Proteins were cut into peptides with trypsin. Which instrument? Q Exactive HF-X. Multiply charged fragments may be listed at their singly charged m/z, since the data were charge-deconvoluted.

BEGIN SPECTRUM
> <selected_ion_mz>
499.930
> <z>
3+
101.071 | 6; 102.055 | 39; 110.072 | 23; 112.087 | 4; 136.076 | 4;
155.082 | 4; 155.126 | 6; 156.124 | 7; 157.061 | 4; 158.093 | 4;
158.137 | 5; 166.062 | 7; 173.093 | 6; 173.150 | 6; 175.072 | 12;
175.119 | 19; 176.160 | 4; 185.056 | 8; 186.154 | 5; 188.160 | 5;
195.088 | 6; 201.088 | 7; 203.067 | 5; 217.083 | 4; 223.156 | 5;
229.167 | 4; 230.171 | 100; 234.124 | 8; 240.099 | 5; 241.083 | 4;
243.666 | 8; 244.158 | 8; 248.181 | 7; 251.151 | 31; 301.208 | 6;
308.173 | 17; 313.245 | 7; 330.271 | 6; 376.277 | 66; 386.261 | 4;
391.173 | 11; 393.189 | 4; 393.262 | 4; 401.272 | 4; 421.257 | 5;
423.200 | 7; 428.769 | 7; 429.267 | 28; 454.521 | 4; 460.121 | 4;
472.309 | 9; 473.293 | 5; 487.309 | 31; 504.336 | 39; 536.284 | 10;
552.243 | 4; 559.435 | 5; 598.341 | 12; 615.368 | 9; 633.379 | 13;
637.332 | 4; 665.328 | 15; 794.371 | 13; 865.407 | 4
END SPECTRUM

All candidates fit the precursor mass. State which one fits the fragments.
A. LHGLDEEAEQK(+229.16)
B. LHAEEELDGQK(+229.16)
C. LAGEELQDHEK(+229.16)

Selected: A, LHGLDEEAEQK(+229.16).

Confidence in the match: 99%
Ion assignments: 101.071 imm Q, 102.055 imm E, 110.072 imm H, 223.156 a(2), 230.171 whole tag, 244.158 y(2)-NH3^2, 251.151 b(2), 308.173 b(3), 376.277 y(1), 393.262 a(4), 421.257 b(4), 423.200 internal-HGLD, 487.309 y(2)-NH3, 504.336 y(2), 536.284 b(5), 615.368 y(3)-H2O, 633.379 y(3), 637.332 a(6), 665.328 b(6), 794.371 b(7), 865.407 b(8)